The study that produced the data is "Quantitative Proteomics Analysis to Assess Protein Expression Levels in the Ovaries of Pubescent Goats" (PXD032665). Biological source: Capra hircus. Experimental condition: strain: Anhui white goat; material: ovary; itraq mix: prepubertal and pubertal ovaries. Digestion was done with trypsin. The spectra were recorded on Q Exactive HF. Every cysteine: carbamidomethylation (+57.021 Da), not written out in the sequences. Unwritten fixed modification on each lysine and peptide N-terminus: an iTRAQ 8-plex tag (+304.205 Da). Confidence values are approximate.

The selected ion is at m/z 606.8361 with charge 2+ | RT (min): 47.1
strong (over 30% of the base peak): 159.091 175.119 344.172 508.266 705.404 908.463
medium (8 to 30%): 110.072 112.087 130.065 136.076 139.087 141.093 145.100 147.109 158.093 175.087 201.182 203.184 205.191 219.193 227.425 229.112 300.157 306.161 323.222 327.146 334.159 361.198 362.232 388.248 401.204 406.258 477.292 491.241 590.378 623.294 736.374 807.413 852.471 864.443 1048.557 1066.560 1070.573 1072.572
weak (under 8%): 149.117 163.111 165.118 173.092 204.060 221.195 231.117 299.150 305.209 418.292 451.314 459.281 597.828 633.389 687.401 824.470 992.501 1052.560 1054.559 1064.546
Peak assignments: 175.119 -> y1+ +R | 361.198 -> y2+ +W | 508.266 -> y3+ +F | 623.294 -> y4+ +D | 736.374 -> y5+ +L | 807.413 -> y6+ +A | 406.258 -> b1+ +T | 477.292 -> b2+ +A | 590.378 -> b3+ +L | 705.404 -> b4+ +D | 852.471 -> b5+ +F | 158.093 -> y1-NH3+ | 344.172 -> y2-NH3+ | 491.241 -> y3-NH3+ | 459.281 -> b2-H2O+ | 687.401 -> b4-H2O+ | 597.828 -> precursor-H2O++ | 112.087 -> immonium R-NH3 | 159.091 -> immonium W | 305.209 -> tag ion
Leading candidate: TALDFWR
Estimated probability: 99%
Alternatives: n/a
Molecular formula: C50[13C]7H85N14[15N]O14
Theoretical neutral mass: 1211.6606 Da
Cleavages seen: 6 of 6
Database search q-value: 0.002
Residues whose order the peaks leave open: none